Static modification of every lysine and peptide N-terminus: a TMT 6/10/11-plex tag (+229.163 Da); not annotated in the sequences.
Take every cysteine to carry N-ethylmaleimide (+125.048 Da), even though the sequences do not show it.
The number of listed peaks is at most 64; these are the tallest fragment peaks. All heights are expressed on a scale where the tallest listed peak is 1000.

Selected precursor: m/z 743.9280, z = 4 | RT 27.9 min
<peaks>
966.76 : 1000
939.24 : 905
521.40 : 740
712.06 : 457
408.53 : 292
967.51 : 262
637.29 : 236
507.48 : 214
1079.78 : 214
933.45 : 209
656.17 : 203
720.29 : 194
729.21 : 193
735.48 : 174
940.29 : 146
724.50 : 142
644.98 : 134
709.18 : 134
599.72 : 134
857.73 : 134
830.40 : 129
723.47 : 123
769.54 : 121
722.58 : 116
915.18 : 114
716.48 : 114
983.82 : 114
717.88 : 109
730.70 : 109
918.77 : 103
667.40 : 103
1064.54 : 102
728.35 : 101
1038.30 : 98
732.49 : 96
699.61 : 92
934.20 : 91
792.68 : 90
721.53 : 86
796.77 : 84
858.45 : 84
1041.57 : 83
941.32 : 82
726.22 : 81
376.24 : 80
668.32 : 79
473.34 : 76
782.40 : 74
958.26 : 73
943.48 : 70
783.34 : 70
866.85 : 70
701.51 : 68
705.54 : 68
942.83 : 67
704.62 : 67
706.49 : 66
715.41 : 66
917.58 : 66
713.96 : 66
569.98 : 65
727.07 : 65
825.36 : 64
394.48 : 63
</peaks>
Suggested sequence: KNNPEPWNKLGPNEQYK [99%]
PTMs: only the fixed ones; Formula: C124[13C]16H218N30[15N]4O36; Monoisotopic mass: 2971.6691 Da; Source protein: Cytochrome c oxidase subunit NDUFA4 (Ndufa4, Q62425); Measured neutral mass: 2971.683 Da
Peak assignments:
376.24	y1
408.53	b3^2
521.40	b5^2 or y2-H2O
569.98	b6^2
644.98	y12^3
667.40	y3
701.51	b2
720.29	b8^2 or y14^3
966.76	y12^2
983.82	b11^2
1041.57	b5
1064.54	y7
1079.78	y14^2

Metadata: Species sampled: Mus musculus. The proteins underwent trypsin digestion. The fragmentation method was CID, and the measurements were made on LTQ Orbitrap Velos. MS2 resolution: low (0.5 m/z tolerance).